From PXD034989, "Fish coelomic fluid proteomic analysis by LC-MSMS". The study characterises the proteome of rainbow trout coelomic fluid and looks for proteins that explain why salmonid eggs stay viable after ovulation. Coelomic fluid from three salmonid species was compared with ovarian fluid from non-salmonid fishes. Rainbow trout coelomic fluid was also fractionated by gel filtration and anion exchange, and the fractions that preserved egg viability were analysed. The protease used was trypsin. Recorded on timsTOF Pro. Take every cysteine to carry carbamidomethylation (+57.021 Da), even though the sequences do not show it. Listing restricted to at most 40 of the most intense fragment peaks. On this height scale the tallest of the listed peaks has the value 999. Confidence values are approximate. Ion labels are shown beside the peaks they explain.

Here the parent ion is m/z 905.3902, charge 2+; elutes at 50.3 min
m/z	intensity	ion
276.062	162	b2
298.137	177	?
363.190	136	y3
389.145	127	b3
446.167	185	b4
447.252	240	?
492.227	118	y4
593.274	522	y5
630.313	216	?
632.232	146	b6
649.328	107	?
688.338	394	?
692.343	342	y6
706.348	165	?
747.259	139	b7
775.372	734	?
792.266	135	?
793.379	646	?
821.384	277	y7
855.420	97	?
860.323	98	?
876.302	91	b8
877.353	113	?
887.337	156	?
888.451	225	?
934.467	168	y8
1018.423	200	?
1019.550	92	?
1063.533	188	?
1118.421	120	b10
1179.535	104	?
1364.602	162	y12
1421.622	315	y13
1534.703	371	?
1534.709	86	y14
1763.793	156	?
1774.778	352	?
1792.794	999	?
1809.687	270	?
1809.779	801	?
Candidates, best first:
* DCLGGEDELEVTETDK: very high
Modifications: only the fixed ones; Calculated mass: 1808.7622 Da; Error: +2.0 ppm; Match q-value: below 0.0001; Order not fixed by the main ion series: D1-C2, G5-E6, T14-K16